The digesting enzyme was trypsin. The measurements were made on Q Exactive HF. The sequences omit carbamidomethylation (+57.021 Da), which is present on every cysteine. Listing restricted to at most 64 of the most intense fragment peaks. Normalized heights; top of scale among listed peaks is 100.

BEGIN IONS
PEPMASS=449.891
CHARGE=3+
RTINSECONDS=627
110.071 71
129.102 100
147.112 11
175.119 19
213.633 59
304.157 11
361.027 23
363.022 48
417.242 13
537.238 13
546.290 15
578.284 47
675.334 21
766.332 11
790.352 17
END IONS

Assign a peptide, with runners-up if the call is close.
KPGM(ox)KDEELER (very strong, 99%)

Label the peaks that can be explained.
y1: 175.119
y2: 304.157
y3: 417.242
y4: 546.290
y5: 675.334
y6: 790.352

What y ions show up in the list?
y1, y2, y3, y4, y5 and y6.

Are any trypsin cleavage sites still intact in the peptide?
The number of missed sites is 1: after K5.